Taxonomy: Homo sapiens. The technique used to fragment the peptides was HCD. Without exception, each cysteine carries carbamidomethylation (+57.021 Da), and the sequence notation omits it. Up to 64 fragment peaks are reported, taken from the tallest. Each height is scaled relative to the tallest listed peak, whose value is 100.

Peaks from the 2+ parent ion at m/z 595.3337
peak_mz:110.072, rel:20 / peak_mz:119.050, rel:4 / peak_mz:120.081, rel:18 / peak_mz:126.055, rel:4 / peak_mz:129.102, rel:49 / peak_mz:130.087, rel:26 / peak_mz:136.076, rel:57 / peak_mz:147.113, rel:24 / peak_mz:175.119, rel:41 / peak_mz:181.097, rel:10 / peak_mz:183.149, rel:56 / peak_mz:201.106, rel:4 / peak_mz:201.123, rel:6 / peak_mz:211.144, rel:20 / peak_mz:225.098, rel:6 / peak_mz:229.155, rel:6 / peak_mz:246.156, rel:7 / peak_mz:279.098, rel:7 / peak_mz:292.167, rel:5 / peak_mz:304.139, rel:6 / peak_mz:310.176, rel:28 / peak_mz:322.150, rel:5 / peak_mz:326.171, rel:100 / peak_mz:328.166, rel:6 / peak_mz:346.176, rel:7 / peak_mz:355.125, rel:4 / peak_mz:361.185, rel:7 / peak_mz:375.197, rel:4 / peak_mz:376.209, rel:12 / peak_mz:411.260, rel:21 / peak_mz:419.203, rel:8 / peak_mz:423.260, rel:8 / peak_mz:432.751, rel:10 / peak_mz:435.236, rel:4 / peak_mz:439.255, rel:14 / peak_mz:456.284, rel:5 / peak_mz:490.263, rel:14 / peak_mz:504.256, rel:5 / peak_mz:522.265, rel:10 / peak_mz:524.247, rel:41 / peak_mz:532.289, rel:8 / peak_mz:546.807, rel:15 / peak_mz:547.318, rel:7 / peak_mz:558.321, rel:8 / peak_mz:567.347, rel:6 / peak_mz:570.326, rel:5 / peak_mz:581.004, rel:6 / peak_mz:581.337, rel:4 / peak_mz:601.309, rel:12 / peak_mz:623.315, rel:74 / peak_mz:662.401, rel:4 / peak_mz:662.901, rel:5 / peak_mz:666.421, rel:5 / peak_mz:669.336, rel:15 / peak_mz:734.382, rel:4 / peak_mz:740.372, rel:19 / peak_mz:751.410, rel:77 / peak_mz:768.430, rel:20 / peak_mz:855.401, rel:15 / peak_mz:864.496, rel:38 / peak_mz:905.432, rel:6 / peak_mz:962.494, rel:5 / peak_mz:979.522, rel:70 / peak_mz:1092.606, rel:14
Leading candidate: PLDIKVYADR (confidence 0.99)
Chemical formula: C54H88N14O16
Theoretical neutral mass: 1188.6503 Da
Mass error: +2.2 ppm
Share of listed intensity explained: 62%
Cleavages seen: 8 of 9
Species: Homo sapiens
Residues the ladder does not order: A8-D9
Fragment matches:
immonium Y	136.076
y1	175.119
a2	183.149
b2	211.144
b3	326.171
y3	361.185
y6++	376.209
a4	411.260
y7++	432.751
b4	439.255
internal-DIKV	456.284
y8++	490.263
y4	524.247
y9++	546.807
b5	567.347
y5	623.315
b6	666.421
y6-NH3	734.382
y6	751.410
y7	864.496
y8-NH3	962.494
y8	979.522
y9	1092.606